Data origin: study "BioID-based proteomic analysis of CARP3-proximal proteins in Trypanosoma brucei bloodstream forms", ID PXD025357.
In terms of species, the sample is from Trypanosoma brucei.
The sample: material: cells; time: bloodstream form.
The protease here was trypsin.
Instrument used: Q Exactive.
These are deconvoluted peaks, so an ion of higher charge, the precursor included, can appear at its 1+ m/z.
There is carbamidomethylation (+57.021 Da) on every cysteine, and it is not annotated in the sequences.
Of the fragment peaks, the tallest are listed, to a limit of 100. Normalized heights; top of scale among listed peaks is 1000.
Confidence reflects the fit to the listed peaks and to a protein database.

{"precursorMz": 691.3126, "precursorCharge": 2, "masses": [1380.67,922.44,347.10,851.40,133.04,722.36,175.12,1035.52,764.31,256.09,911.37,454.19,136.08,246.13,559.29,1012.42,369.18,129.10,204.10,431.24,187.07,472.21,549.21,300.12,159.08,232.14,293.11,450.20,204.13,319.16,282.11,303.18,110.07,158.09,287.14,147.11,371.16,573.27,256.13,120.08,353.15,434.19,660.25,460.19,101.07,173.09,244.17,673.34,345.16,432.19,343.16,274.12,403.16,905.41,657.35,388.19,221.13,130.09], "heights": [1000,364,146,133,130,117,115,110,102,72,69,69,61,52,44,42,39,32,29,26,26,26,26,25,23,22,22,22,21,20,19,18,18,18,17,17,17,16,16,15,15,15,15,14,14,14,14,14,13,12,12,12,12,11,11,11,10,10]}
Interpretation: DACIAEYQQAGR
Reliability: 99%
Molecular formula: C56H88N18O21S | Calculated mass: 1380.6092 Da | Explained intensity: 42% | From protein: Bifunctional ligase/repressor BirA (birA, P06709) | Protein positions: 105-116 | Protein's organism: Escherichia coli | Precursor neutral mass: 1380.611 Da | Peptide ends: one end was not made by the enzyme | Stretches of unproven order: D1-A2
Ions assigned: 101.07 is imm Q, 133.04 is imm C(cam), 136.08 is imm Y, 158.09 is y1-17, 159.08 is a2, 175.12 is y1, 187.07 is b2, 232.14 is y2, 303.18 is y3, 345.16 is int. ACI, 347.10 is b3, 431.24 is y4, 432.19 is a4, 460.19 is b4, 559.29 is y5, 722.36 is y6, 851.40 is y7, 905.41 is y8-17, 922.44 is y8, 1035.52 is y9